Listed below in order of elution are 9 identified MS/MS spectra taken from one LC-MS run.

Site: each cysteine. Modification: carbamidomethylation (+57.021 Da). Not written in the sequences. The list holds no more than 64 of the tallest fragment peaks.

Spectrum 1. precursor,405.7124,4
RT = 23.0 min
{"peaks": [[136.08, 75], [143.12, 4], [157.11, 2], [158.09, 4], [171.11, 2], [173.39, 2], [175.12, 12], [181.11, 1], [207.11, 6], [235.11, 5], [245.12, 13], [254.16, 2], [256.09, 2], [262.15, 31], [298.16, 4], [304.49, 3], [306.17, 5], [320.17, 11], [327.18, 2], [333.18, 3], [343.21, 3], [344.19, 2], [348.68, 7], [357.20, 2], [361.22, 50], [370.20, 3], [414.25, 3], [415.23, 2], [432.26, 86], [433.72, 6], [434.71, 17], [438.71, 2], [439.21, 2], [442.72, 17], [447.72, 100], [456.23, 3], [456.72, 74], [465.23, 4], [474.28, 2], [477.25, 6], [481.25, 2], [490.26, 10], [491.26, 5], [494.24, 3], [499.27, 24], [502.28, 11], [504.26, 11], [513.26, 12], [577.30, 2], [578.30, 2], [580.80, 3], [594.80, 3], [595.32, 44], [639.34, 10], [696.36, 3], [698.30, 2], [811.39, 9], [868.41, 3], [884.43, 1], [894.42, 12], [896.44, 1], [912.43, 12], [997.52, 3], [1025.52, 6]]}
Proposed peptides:
* RPTFHGDTIYAVSR | secure, 99%
Calculated monoisotopic mass: 1618.8216 Da
Fragment matches:
  447.72 b8-H2O++
  432.26 y4+
  136.08 immonium Y
  456.72 b8++
  361.22 y3+
  595.32 y5+
  262.15 y2+
  245.12 y2-NH3+
  175.12 y1+
  513.26 b9++
  912.43 b8+
  894.42 b8-H2O+
  320.17 b5++
  502.28 b4+
  504.26 b9-H2O++
  639.34 b5+
  811.39 b7+
  348.68 b6++
  207.11 YA-CO internal
  1025.52 b9+
  235.11 YA internal
  491.26 y9++
  298.16 y5++
  143.12 AV-CO internal
  158.09 y1-NH3+
  594.80 b10++
  414.25 y4-H2O+
  696.36 b6+
  343.21 y3-H2O+
  997.52 a9+
  456.23 y12+++
  344.19 y3-NH3+
  254.16 b2+
  474.28 a4+
  171.11 AV internal
  157.11 y1-H2O+
  415.23 y4-NH3+
  578.30 y5-NH3+
  577.30 y5-H2O+
  884.43 a8+
  181.11 y3++

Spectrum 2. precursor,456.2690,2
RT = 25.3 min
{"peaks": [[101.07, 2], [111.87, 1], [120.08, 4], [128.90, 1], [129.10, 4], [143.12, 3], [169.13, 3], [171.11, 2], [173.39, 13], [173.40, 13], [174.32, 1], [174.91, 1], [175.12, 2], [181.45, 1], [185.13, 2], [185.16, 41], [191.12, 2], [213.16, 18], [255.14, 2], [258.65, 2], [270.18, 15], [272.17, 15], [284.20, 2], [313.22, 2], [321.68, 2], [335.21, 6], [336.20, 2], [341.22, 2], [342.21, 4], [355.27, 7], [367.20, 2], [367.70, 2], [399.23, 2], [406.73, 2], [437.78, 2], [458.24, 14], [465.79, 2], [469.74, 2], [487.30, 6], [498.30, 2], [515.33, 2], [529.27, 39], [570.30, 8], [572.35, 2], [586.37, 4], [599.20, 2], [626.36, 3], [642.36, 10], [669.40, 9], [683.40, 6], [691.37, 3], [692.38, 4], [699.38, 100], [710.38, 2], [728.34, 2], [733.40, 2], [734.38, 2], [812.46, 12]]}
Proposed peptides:
* VLGLAGEPR | secure, 99%
Calculated monoisotopic mass: 910.5236 Da
Fragment matches:
  699.38 y7+
  185.16 a2+
  529.27 y5+
  213.16 b2+
  272.17 y2+
  270.18 b3+
  458.24 y4+
  812.46 y8+
  642.36 y6+
  143.12 LG-CO internal
  321.68 y6++
  284.20 LGL internal
  185.13 LA internal
  255.14 y2-NH3+
  406.73 y8++
  171.11 LG internal
  175.12 y1+
Likely also present: RLEVQAPGIVQR, charge 3, m/z 455.94; its peaks: b3+ 399.23, b4+ 498.30, y5+ 572.35, b5+ 626.36, y6+ 669.40

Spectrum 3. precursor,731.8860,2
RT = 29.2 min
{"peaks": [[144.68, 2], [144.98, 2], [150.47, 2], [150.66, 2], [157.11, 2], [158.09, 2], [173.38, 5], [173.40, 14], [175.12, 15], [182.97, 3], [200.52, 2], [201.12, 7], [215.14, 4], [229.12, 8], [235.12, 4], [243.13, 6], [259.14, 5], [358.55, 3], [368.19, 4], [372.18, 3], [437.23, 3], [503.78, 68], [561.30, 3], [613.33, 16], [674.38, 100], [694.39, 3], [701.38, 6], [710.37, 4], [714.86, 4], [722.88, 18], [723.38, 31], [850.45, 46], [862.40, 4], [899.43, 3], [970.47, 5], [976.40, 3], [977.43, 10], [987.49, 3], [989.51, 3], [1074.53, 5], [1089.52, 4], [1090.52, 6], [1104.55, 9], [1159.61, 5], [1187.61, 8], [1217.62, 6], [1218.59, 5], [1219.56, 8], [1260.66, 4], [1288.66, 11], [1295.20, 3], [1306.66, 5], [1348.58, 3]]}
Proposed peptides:
* DLLDRPGGYSLTR | secure, 99%
Calculated monoisotopic mass: 1461.7576 Da
Fragment matches:
  674.38 y12++
  503.78 y9++
  850.45 y8+
  723.38 precursor-NH3++
  722.88 precursor-H2O++
  613.33 b5+
  175.12 y1+
  1288.66 b12+
  1104.55 y10-NH3+
  1187.61 b11+
  229.12 b2+
  201.12 a2+
  1217.62 y11-NH3+
  1074.53 b10+
  259.14 y2-NH3+
  970.47 b9-NH3+
  1159.61 a11+
  1260.66 a12+
  215.14 LT internal
  368.19 y7-H2O++
  561.30 y10++
  989.51 y9-NH3+
  987.49 b9+
  157.11 y1-H2O+
  158.09 y1-NH3+

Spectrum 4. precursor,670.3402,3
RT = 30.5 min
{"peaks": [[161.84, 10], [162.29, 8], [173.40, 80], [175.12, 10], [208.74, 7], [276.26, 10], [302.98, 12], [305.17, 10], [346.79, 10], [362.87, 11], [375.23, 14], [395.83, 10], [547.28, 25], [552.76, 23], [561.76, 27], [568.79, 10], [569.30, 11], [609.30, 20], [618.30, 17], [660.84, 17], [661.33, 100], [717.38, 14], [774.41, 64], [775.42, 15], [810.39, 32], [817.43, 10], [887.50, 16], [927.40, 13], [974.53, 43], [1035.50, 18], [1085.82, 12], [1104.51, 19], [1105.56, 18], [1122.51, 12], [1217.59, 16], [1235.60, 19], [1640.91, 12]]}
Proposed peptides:
* SSQVGHVDPQSLINGDSLR | probable, 90%
Calculated monoisotopic mass: 2007.9974 Da
Fragment matches:
  661.33 y6+
  774.41 y7+
  974.53 y9+
  810.39 b8+
  561.76 b11++
  547.28 y5+
  552.76 b11-H2O++
  609.30 b12-H2O++
  1104.51 b11-H2O+
  1235.60 b12+
  1035.50 b10+
  618.30 b12++
  887.50 y8+
  1217.59 b12-H2O+
  375.23 y3+
  1122.51 b11+
  175.12 y1+

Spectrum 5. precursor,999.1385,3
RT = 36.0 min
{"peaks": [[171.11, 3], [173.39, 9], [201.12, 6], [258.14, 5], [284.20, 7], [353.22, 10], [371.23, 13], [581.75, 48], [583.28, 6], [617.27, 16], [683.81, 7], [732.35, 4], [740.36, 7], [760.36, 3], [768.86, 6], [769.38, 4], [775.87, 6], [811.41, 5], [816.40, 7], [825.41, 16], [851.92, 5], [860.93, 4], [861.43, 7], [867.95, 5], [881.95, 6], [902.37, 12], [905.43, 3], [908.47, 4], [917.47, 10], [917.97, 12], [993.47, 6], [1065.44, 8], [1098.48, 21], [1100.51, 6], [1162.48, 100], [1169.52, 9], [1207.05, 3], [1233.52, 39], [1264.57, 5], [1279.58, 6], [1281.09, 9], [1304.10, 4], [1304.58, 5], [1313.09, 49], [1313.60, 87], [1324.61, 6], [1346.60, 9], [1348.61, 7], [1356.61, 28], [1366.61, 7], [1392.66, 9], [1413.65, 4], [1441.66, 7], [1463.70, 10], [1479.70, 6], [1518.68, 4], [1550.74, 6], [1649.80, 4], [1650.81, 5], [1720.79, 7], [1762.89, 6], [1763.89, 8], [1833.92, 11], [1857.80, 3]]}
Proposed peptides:
* LGISPDDVEVLHSDTAIAPYGM[+15.9949]DTYGSR | probable, 90%
Calculated monoisotopic mass: 2994.3917 Da
Fragment matches:
  1162.48 y10+
  1313.60 y24++ isotope
  1313.09 y24++
  581.75 y10++
  1233.52 y11+
  1356.61 y25++
  1098.48 y10-CH4SO+
  617.27 y11++
  825.41 b16++
  371.23 b4+
  917.97 b18++ isotope
  902.37 y8+
  1833.92 b18+
  917.47 b18++
  353.22 b4-H2O+
  1346.60 y12+
  1169.52 y11-CH4SO+
  1281.09 y24-CH4SO++
  1763.89 b17+ isotope
  1065.44 y9+
  284.20 b3+
  816.40 b16-H2O++
  1441.66 y27++
  881.95 b17++
  583.28 y5+
  993.47 precursor-NH3+++
  1324.61 y25-CH4SO++
  1762.89 b17+
  201.12 IS internal
  1304.58 y24-NH3++
  258.14 GIS internal
  1650.81 b16+ isotope
  1264.57 y23++
  1518.68 y14+
  1304.10 y24-H2O++
  908.47 b18-H2O++
  1649.80 b16+
  1857.80 y17+
  1207.05 b23++
  171.11 b2+

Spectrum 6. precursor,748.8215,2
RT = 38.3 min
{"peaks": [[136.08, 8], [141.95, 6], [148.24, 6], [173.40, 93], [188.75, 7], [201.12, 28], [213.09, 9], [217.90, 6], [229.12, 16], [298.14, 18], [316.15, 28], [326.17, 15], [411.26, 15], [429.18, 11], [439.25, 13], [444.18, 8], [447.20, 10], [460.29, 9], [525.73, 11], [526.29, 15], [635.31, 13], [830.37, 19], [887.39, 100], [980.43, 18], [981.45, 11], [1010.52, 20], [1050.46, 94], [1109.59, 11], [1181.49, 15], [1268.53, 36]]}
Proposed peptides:
* DLSMYGFEDYTR | probable, 90%
Calculated monoisotopic mass: 1495.6289 Da
Fragment matches:
  887.39 y7+
  1050.46 y8+
  1268.53 y10+
  316.15 b3+
  201.12 a2+
  830.37 y6+
  298.14 b3-H2O+
  229.12 b2+
  1181.49 y9+
  525.73 y8++
  429.18 b4-H2O+
  447.20 b4+
  136.08 immonium Y

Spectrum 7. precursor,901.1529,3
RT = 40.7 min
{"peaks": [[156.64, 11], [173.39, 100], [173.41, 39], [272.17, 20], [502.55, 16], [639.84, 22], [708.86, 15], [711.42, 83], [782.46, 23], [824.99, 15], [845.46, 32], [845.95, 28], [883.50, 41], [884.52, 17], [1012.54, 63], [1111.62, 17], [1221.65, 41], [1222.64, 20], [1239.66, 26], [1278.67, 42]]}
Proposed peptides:
* LPAPLEESVEGVGLAQVETAPTQLPR | probable, 90%
Calculated monoisotopic mass: 2700.4334 Da
Fragment matches:
  711.42 y6+
  1012.54 y9+
  1278.67 b13+
  1221.65 b12+
  883.50 y8+
  1239.66 y11+
  782.46 y7+
  272.17 y2+
  1222.64 y11-NH3+
  1111.62 y10+

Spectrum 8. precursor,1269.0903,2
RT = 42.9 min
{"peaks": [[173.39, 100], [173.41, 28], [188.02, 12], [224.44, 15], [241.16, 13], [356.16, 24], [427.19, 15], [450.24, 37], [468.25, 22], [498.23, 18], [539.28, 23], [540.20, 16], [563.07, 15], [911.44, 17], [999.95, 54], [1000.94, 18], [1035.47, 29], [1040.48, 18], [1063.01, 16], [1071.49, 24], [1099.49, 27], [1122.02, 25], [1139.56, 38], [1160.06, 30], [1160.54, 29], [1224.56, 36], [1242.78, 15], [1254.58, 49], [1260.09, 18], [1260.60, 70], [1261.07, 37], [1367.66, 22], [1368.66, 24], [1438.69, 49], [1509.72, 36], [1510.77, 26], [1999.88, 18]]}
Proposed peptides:
* [-17.0265]-QAITAAGSGCQAALDVEHYLAAHEA | secure, 99%
Calculated monoisotopic mass: 2536.1653 Da
Fragment matches:
  1260.60 precursor-NH3++
  999.95 y19++
  1254.58 y11+
  1438.69 y13+
  1139.56 y10+
  450.24 b5-H2O+
  1509.72 y14+
  1224.56 b24++
  1160.06 b23++
  1035.47 y20++
  1099.49 b12+
  1071.49 a12+
  1368.66 y12+ isotope
  356.16 y3+
  539.28 b6+
  1367.66 y12+
  468.25 b5+
  1260.09 precursor-H2O++
  498.23 y5+
  1040.48 y9+
  911.44 y8+
  427.19 y4+

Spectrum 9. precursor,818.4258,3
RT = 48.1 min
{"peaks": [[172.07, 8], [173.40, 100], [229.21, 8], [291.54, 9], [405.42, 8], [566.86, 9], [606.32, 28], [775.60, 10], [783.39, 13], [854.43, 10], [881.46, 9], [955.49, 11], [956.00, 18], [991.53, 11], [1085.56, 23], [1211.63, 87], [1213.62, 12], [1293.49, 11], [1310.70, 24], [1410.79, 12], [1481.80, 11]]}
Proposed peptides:
* GNLGMAMQGLAVVPLFAGWDLHR | probable, 90%
Calculated monoisotopic mass: 2452.2508 Da
Fragment matches:
  1211.63 y10+
  606.32 y10++
  1310.70 y11+
  956.00 y17++ isotope
  783.39 y6+
  955.49 y17++
  854.43 y7+
  881.46 y16-NH3++
  172.07 b2+

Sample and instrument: Source species: Ferrimicrobium acidiphilum DSM 19497. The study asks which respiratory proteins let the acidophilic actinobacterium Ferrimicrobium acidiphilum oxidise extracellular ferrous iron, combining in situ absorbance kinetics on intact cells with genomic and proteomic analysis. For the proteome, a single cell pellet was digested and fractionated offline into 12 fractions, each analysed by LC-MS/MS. The sample: run type: fraction series; strain: DSM 19497; material: cells; fraction: basic reverse phase fraction 09. Peptides were generated by digestion with trypsin. MS2 spectra: HCD, acquired on Orbitrap Fusion.